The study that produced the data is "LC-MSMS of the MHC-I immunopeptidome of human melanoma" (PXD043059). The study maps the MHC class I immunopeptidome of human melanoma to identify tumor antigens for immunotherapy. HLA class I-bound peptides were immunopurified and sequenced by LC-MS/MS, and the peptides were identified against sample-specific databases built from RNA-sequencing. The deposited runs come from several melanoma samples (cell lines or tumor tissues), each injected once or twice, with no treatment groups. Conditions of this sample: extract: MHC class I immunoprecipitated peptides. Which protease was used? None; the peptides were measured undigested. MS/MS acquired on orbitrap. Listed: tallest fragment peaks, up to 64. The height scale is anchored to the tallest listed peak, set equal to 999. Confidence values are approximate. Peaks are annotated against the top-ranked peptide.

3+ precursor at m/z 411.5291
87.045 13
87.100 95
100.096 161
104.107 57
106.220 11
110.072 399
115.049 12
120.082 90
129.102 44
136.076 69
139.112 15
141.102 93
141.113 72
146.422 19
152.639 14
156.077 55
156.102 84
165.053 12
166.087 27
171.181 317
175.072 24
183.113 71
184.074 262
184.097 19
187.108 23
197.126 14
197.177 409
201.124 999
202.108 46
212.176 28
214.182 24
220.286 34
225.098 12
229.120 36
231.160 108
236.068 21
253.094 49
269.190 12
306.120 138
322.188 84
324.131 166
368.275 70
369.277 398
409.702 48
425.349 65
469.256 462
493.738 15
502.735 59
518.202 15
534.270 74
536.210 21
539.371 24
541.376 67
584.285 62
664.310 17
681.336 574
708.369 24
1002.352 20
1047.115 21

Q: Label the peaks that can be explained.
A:
ion	m/z
y1 +F	166.087
y2 +R	322.188
y3 +F	469.256
y4 +D	584.285
y5 +P	681.336
y6++ +H	409.702
y8++ +AD	502.735
b2 +DI	229.120
y5-NH3	664.310
a2	201.124
DH-CO internal	225.098
DH internal	253.094
ADH internal	324.131
Imm-H	110.072
Imm-F	120.082

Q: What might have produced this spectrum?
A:
1. DIADHPDFRF 99%

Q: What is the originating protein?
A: (E3-independent) E2 ubiquitin-conjugating enzyme (UBE2O, Q9C0C9), residues 644 to 653.

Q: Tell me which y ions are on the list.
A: y1, y2, y3, y4, y5, y6 and y8.